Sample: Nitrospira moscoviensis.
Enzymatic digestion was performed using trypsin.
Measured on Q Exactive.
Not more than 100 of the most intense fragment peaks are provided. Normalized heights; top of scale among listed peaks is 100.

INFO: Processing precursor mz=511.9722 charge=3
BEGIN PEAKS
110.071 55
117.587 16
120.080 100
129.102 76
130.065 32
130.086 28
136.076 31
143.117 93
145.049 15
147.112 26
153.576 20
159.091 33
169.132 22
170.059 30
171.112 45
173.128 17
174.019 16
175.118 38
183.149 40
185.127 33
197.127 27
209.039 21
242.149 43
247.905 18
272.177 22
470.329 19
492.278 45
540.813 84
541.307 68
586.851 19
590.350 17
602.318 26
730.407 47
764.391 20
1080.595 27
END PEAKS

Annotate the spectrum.
175.118: y1 +R
602.318: y5
730.407: y6 +K
492.278: y9++ +GPV
1080.595: y10 +P
540.813: y10++
590.350: y11++ +V
171.112: b2 +GL
242.149: b3 +A
143.117: a2

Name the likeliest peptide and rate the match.
GLALVPGPVKDQALR (99%)

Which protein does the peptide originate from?
Gamma-glutamyl phosphate reductase (proA, A0A0K2GAX5), residues 23 to 37.

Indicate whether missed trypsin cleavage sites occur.
The peptide has 1, after K10.